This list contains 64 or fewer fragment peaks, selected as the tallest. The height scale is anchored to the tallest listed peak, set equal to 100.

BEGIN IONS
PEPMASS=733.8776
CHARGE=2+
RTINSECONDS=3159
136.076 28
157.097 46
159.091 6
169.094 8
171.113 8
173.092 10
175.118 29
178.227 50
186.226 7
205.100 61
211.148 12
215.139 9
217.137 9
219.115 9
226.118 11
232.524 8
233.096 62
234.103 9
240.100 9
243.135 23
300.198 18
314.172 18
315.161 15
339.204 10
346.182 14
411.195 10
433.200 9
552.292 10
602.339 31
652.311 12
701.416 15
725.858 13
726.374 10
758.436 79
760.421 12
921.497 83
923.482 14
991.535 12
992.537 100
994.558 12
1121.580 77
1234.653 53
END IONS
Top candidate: TMLEAYGVWQLR
Probability: 99%
PTMs: none | Calculated mass: 1465.7388 Da | Precursor error: +1.3 ppm | Share of listed intensity explained: 71% | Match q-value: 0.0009 | Source protein: Uncharacterized protein (I4F81_006229, A0ACC3C100) | Position in protein: 221-232 | Precursor neutral mass: 1465.741 Da | Order not fixed by the main ion series: T1-M2, W9-L11
Identified fragments: immonium Y 136.076, int. GV 157.097, immonium W 159.091, y1 175.118, a2 205.100, int. LE-CO 215.139, b2 233.096, int. LE 243.135, int. LEA 314.172, b3 346.182, y9-H2O²⁺ 552.292, y4 602.339, y5 701.416, y6 758.436, y7 921.497, y8 992.537, y9 1121.580, y10 1234.653

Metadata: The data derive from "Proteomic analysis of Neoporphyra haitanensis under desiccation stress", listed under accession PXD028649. Source organism: Pyropia haitanensis. Conditions of this sample: material: thalli; treatment: hydrated (control). Proteins were digested with trypsin. Data were collected with HCD fragmentation on Orbitrap Fusion Lumos.